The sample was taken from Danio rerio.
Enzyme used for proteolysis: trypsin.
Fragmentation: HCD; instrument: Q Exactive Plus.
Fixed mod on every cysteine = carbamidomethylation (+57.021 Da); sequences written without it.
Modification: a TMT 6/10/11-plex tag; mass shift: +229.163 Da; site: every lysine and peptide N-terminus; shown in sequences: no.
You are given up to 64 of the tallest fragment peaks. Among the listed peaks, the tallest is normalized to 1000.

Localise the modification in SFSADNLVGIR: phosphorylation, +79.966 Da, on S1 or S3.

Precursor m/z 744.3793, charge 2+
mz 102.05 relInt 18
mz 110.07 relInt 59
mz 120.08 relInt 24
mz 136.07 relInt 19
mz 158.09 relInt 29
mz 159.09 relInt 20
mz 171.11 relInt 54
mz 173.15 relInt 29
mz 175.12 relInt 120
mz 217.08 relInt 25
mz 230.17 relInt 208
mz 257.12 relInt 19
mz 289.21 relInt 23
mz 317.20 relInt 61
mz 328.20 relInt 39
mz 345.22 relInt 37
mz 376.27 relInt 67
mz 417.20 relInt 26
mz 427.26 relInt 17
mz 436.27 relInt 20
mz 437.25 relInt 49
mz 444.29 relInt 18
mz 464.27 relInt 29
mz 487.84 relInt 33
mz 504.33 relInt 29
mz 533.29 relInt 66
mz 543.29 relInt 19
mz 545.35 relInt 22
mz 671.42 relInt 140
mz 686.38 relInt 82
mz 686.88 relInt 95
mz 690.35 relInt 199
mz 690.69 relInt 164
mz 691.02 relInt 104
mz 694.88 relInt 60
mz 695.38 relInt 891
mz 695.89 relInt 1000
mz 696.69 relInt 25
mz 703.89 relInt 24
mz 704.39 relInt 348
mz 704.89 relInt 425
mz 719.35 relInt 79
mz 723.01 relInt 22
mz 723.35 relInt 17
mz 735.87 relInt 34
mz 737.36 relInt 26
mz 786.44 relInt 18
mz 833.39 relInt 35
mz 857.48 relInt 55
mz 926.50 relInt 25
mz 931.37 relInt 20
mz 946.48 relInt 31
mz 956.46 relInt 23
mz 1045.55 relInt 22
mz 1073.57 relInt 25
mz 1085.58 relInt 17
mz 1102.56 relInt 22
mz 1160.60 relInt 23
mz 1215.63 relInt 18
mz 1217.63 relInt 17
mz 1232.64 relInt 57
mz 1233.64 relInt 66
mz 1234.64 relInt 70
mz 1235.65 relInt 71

The site turns out to be S3: SFS[Phospho]ADNLVGIR. There is a fit between b1+ at 317.20 and b2+ at 464.27 and S3, and none between b1+ at 317.20 and b2+ at 464.27 and S1.

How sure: confident, 99%
Fragment assignments:
* 120.08 = imm(F)
* 158.09 = y1-NH3+
* 175.12 = y1+
* 230.17 = whole tag
* 289.21 = a1+
* 317.20 = b1+
* 328.20 = y3-NH3+
* 345.22 = y3+
* 427.26 = y4-NH3+
* 436.27 = a2+
* 444.29 = y4+
* 464.27 = b2+
* 533.29 = b3-H3PO4+
* 671.42 = y6+
* 695.38 = prec-H3PO4++
* 695.89 = prec-H3PO4++ M+1
* 719.35 = b5-H3PO4+
* 786.44 = y7+
* 833.39 = b6-H3PO4+
* 857.48 = y8+
* 926.50 = y9-H3PO4+
* 931.37 = b6+
* 946.48 = b7-H3PO4+
* 1045.55 = b8-H3PO4+
* 1073.57 = y10-H3PO4+
* 1102.56 = b9-H3PO4+